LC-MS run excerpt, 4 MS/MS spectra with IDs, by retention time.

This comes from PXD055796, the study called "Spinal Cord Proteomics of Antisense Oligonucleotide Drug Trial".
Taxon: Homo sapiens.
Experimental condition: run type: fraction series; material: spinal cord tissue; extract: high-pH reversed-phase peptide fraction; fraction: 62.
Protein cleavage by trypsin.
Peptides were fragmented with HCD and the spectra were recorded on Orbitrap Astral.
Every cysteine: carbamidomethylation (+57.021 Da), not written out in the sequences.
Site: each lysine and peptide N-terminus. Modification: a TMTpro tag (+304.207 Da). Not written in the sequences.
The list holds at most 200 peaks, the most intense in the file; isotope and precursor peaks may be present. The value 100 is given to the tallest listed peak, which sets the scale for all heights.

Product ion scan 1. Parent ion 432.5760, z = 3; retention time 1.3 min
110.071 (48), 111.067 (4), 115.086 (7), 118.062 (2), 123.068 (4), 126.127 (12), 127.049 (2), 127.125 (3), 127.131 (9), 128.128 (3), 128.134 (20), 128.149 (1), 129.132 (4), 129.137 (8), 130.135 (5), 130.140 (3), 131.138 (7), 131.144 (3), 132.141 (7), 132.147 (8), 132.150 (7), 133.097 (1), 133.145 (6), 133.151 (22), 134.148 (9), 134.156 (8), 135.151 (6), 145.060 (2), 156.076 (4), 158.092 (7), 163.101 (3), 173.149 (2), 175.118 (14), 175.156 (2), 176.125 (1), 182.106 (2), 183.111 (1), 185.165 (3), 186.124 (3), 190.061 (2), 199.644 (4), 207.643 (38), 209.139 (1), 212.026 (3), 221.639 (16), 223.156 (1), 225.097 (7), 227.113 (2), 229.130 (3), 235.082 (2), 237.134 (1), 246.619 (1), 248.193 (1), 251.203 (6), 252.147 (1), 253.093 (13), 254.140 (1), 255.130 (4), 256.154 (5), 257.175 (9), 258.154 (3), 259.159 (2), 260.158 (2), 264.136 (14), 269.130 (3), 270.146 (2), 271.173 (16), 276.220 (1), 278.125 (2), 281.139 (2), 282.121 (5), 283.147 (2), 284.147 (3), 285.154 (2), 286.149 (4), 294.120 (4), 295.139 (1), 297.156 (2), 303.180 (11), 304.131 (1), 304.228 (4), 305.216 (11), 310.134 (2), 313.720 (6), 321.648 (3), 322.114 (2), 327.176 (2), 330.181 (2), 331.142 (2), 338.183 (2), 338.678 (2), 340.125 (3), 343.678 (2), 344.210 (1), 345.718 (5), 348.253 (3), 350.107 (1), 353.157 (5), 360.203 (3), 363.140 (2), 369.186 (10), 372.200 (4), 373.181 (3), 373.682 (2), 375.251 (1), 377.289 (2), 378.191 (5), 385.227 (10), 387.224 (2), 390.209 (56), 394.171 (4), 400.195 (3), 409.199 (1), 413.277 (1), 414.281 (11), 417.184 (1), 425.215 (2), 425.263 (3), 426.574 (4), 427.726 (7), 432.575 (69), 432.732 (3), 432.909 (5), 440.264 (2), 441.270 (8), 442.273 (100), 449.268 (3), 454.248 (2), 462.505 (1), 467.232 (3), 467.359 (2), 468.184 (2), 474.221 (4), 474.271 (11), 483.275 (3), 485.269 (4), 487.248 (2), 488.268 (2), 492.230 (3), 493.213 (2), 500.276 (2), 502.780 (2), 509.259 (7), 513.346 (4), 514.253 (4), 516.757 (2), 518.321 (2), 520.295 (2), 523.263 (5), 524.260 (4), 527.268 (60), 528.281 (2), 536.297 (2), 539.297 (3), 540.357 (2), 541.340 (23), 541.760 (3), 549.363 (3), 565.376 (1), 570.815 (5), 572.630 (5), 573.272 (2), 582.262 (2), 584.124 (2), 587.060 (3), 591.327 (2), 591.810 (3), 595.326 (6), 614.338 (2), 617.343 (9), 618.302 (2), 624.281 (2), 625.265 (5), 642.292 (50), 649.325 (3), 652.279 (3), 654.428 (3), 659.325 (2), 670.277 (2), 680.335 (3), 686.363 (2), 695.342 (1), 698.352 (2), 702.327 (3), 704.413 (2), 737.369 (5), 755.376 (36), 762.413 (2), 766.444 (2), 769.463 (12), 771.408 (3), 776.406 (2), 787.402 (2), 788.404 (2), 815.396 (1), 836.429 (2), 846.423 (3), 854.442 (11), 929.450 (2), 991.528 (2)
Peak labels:
* 175.118 = y1
* 303.180 = y3
* 390.209 = y4
* 527.268 = y5
* 264.136 = y5++
* 642.292 = y6
* 321.648 = y6++
* 755.376 = y7
* 378.191 = y7++
* 854.442 = y8
* 427.726 = y8++
* 442.273 = b1
* 221.639 = b1++
* 541.340 = b2
* 271.173 = b2++
* 654.428 = b3
* 385.227 = b4++
* 158.092 = y1-NH3
* 229.130 = y2-NH3
* 286.149 = y3-NH3
* 372.200 = y4-H2O
* 373.181 = y4-NH3
* 509.259 = y5-H2O
* 255.130 = y5-H2O++
* 624.281 = y6-H2O
* 625.265 = y6-NH3
* 737.369 = y7-H2O
* 369.186 = y7-H2O++
* 836.429 = y8-H2O
* 488.268 = b6-H2O++
* 414.281 = a1
* 513.346 = a2
* 426.574 = p-H2O+++
* 432.575 = p+++
* 127.049 = internal-SG-H2O
* 145.060 = internal-SG
* 225.097 = internal-HS
* 253.093 = internal-DH
* 282.121 = internal-HSG
* 322.114 = internal-DHS-H2O
* 340.125 = internal-DHS
* 353.157 = internal-HSGA
* 110.071 = imm(H)
* 305.216 = intact tag
* 126.127 = tag reporter
* 127.125 = tag reporter
* 127.131 = tag reporter
* 128.128 = tag reporter
* 128.134 = tag reporter
* 129.132 = tag reporter
* 129.137 = tag reporter
* 130.135 = tag reporter
* 130.140 = tag reporter
* 131.138 = tag reporter
* 131.144 = tag reporter
* 132.141 = tag reporter
* 132.147 = tag reporter
* 132.150 = tag reporter
* 133.145 = tag reporter
* 133.151 = tag reporter
* 134.148 = tag reporter
* 134.156 = tag reporter
* 135.151 = tag reporter
* 432.909 = p+++ iso1
Top hit: HVIDHSGAR - very strong
Modified residues: only the fixed ones; Chemical formula: C49[13C]7H91N17[15N]2O16; Error: -0.4 ppm; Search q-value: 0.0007

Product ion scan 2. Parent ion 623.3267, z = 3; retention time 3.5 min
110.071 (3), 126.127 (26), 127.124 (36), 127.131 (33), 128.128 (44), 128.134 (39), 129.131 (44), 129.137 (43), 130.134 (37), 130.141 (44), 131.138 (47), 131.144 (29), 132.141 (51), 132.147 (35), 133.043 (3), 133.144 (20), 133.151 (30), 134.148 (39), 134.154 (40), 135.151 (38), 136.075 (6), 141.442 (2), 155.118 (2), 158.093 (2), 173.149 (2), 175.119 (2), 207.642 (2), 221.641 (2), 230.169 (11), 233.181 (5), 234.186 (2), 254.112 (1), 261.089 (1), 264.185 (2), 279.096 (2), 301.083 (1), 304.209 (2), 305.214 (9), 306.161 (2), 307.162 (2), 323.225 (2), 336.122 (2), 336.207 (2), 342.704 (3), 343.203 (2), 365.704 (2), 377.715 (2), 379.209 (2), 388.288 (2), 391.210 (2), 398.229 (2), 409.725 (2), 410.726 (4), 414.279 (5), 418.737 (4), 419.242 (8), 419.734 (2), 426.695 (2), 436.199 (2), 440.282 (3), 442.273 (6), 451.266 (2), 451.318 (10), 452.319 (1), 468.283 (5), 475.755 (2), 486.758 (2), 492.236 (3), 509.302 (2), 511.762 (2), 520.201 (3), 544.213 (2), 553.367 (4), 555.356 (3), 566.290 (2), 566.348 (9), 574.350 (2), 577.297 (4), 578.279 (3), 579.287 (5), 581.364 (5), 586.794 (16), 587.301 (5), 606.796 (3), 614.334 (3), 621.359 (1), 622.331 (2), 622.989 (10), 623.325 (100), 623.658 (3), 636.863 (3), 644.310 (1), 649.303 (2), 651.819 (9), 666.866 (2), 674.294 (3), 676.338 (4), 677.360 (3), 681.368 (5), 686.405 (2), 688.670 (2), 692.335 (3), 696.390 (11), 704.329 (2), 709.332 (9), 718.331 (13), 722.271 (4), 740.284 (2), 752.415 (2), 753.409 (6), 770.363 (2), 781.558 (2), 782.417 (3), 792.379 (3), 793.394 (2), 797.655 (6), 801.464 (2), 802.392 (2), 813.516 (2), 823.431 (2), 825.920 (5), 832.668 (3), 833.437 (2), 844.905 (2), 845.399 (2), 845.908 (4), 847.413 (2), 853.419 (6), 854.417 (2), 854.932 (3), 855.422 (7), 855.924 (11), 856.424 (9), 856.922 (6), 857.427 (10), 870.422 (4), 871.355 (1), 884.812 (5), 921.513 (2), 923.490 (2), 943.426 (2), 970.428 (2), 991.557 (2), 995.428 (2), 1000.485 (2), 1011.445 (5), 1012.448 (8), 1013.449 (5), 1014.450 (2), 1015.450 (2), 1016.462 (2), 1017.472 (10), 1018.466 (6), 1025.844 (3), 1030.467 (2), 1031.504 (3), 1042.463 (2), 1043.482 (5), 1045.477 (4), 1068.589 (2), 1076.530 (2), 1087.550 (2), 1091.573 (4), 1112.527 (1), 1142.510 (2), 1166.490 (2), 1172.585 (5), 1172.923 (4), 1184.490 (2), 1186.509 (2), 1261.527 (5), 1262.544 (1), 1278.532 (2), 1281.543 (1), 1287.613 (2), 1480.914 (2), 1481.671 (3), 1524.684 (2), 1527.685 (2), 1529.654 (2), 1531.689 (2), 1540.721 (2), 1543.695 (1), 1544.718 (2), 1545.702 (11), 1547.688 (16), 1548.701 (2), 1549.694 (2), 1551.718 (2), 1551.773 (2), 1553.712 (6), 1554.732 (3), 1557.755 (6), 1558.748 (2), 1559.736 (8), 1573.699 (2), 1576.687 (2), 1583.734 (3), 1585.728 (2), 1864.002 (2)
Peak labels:
* 451.318 = y1
* 566.348 = y2
* 681.368 = y3
* 419.242 = y4++
* 1172.585 = y7
* 586.794 = y7++
* 1287.613 = y8
* 644.310 = y8++
* 468.283 = b1
* 581.364 = b2
* 696.390 = b3
* 753.409 = b4
* 1031.504 = b6
* 651.819 = b8++
* 709.332 = b9++
* 410.726 = y4-NH3++
* 578.279 = y7-NH3++
* 692.335 = y9-NH3++
* 440.282 = a1
* 553.367 = a2
* 623.325 = p+++
* 336.122 = internal-DGY
* 136.075 = imm(Y)
* 305.214 = intact tag
* 126.127 = tag reporter
* 127.124 = tag reporter
* 127.131 = tag reporter
* 128.128 = tag reporter
* 128.134 = tag reporter
* 129.131 = tag reporter
* 129.137 = tag reporter
* 130.134 = tag reporter
* 130.141 = tag reporter
* 131.138 = tag reporter
* 131.144 = tag reporter
* 132.141 = tag reporter
* 132.147 = tag reporter
* 133.144 = tag reporter
* 133.151 = tag reporter
* 134.148 = tag reporter
* 134.154 = tag reporter
* 135.151 = tag reporter
* 452.319 = y1 iso1
* 587.301 = y7++ iso1
* 623.658 = p+++ iso1
Top hit: YLDGYDRDDK - very strong
Modified residues: only the fixed ones; Chemical formula: C70[13C]14H128N16[15N]4O27; Error: -1.4 ppm; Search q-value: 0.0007

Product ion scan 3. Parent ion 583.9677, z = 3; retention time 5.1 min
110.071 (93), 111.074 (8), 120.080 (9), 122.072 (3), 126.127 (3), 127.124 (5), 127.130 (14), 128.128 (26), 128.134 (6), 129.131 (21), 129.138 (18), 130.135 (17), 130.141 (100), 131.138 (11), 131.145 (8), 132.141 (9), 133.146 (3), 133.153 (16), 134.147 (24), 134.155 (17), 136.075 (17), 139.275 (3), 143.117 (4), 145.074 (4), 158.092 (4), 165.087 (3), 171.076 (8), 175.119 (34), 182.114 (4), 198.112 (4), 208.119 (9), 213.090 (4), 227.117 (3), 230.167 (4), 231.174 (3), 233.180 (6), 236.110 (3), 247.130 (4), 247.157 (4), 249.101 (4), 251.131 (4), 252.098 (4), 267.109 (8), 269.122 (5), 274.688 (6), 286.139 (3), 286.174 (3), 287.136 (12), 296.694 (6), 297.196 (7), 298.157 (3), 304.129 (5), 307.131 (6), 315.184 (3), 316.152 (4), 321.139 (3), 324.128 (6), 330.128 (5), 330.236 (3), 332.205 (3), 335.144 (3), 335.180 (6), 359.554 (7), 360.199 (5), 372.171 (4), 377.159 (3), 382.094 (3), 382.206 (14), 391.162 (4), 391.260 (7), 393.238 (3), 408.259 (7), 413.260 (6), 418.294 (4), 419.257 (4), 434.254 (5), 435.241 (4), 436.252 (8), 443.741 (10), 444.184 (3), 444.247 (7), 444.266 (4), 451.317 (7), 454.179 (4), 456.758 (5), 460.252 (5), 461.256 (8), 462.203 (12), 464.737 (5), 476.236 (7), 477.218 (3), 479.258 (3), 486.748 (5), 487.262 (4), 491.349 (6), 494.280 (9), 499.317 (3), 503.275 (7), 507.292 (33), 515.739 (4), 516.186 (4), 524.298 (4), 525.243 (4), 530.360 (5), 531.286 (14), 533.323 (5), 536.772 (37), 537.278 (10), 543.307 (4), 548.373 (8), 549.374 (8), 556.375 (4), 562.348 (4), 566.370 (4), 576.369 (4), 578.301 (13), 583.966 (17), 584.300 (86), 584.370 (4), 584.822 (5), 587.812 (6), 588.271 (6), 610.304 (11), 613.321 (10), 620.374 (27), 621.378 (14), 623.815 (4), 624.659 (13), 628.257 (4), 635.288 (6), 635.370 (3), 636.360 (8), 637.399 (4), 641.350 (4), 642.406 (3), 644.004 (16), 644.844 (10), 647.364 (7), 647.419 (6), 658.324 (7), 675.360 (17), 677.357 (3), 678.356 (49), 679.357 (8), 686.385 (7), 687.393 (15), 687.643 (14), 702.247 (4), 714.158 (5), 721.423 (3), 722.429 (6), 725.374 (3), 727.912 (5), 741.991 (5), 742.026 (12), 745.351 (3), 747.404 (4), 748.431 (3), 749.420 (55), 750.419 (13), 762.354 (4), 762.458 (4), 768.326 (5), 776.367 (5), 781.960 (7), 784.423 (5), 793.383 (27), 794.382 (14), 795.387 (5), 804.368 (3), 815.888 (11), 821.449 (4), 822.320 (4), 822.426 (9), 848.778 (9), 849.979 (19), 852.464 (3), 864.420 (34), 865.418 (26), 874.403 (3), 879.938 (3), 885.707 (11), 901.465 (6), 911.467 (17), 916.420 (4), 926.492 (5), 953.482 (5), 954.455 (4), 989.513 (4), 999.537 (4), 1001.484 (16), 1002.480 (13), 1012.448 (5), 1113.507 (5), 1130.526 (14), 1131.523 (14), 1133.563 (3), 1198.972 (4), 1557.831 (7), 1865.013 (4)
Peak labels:
* 175.119 = y1
* 460.252 = y4
* 531.286 = y5
* 678.356 = y6
* 793.383 = y7
* 864.420 = y8
* 1001.484 = y9
* 1130.526 = y10
* 436.252 = b1
* 507.292 = b2
* 620.374 = b3
* 749.420 = b4
* 443.741 = b5++
* 479.258 = b6++
* 536.772 = b7++
* 610.304 = b8++
* 158.092 = y1-NH3
* 287.136 = y2-NH3
* 776.367 = y7-NH3
* 1113.507 = y10-NH3
* 408.259 = a1
* 721.423 = a4
* 578.301 = p-NH3+++
* 583.966 = p+++
* 267.109 = internal-EH
* 286.139 = internal-GVE
* 324.128 = internal-HAD
* 391.162 = internal-DFAG
* 110.071 = imm(H)
* 120.080 = imm(F)
* 126.127 = tag reporter
* 127.124 = tag reporter
* 127.130 = tag reporter
* 128.128 = tag reporter
* 128.134 = tag reporter
* 129.131 = tag reporter
* 129.138 = tag reporter
* 130.135 = tag reporter
* 130.141 = tag reporter
* 131.138 = tag reporter
* 131.145 = tag reporter
* 132.141 = tag reporter
* 133.146 = tag reporter
* 133.153 = tag reporter
* 134.147 = tag reporter
* 134.155 = tag reporter
* 111.074 = imm(H) iso1
* 444.247 = b5++ iso1
* 537.278 = b7++ iso1
* 621.378 = b3 iso1
* 679.357 = y6 iso1
* 750.419 = b4 iso1
* 794.382 = y7 iso1
* 795.387 = y7 iso2
* 865.418 = y8 iso1
* 1002.480 = y9 iso1
* 1131.523 = y10 iso1
Top hit: MAIEHADFAGVER - very strong
Modified residues: only the fixed ones; Chemical formula: C70[13C]7H121N19[15N]2O23S; Error: -1.6 ppm; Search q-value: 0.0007

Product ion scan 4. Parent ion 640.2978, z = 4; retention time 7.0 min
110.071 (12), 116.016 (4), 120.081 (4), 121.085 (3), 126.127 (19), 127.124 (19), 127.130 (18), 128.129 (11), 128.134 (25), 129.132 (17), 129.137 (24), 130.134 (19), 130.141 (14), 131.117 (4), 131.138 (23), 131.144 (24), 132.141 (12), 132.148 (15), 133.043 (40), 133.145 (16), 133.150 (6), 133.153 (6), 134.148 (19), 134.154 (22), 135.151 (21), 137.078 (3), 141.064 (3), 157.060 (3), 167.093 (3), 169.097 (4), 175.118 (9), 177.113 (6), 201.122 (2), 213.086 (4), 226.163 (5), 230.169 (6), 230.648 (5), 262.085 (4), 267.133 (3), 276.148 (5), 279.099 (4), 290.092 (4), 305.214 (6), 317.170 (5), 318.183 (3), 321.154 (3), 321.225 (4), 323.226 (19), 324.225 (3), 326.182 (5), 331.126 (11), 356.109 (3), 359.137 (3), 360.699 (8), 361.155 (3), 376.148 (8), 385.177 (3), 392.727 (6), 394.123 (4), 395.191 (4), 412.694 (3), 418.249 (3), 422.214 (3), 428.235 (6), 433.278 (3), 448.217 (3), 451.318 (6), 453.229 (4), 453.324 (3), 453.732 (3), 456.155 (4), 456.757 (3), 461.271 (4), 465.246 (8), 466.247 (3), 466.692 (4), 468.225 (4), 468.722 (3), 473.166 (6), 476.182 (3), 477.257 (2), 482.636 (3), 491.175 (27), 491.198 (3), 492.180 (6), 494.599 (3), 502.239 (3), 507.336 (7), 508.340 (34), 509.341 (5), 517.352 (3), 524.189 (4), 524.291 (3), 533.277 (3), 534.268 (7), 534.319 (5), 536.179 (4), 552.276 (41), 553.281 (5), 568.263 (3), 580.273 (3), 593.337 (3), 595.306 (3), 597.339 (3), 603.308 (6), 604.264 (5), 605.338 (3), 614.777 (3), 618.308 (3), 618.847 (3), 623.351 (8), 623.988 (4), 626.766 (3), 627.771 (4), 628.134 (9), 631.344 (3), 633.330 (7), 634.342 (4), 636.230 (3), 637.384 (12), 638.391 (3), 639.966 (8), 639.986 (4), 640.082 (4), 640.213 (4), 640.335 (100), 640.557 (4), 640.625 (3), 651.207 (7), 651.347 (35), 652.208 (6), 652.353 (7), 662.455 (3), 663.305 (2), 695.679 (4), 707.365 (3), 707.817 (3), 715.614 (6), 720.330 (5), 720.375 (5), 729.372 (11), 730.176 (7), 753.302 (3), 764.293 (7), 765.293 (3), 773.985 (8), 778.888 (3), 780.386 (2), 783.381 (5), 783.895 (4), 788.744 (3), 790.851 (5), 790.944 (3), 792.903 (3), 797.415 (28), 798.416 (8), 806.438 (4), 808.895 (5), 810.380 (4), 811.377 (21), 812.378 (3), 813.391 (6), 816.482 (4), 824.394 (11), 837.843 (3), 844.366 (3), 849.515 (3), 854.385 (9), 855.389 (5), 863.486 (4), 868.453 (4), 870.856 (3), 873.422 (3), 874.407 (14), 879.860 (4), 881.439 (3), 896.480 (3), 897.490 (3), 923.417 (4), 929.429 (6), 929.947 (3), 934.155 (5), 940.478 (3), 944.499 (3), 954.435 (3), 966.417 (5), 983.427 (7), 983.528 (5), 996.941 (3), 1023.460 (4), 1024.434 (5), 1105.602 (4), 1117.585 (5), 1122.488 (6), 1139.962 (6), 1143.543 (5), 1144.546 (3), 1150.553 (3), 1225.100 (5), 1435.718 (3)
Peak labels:
* 451.318 = y1
* 226.163 = y1++
* 508.340 = y2
* 637.384 = y3
* 797.415 = y4
* 896.480 = y5
* 983.528 = y6
* 1143.543 = y7
* 465.246 = b1
* 552.276 = b2
* 651.347 = b3
* 811.377 = b4
* 1023.460 = b6
* 780.386 = y4-NH3
* 534.268 = b2-H2O
* 633.330 = b3-H2O
* 524.291 = a2
* 623.351 = a3
* 783.381 = a4
* 361.155 = internal-LCS
* 376.148 = internal-PDY
* 394.123 = internal-DYD
* 476.182 = internal-DLCS
* 491.175 = internal-PDYD
* 536.179 = internal-CPDY
* 604.264 = internal-PDYDL
* 764.293 = internal-PDYDLC
* 133.043 = imm(C(cam))
* 305.214 = intact tag
* 126.127 = tag reporter
* 127.124 = tag reporter
* 127.130 = tag reporter
* 128.129 = tag reporter
* 128.134 = tag reporter
* 129.132 = tag reporter
* 129.137 = tag reporter
* 130.134 = tag reporter
* 130.141 = tag reporter
* 131.138 = tag reporter
* 131.144 = tag reporter
* 132.141 = tag reporter
* 132.148 = tag reporter
* 133.145 = tag reporter
* 133.150 = tag reporter
* 133.153 = tag reporter
* 134.148 = tag reporter
* 134.154 = tag reporter
* 135.151 = tag reporter
* 466.247 = b1 iso1
* 492.180 = internal-PDYD iso1
* 509.341 = y2 iso1
* 553.281 = b2 iso1
* 638.391 = y3 iso1
* 652.353 = b3 iso1
* 765.293 = internal-PDYDLC iso1
* 798.416 = y4 iso1
* 812.378 = b4 iso1
* 897.490 = y5 iso1
* 1144.546 = y7 iso1
Top hit: CSVCPDYDLCSVCEGK selected as M+1 - very strong
Modified residues: only the fixed ones; Chemical formula: C93[13C]14H171N23[15N]4O36S4; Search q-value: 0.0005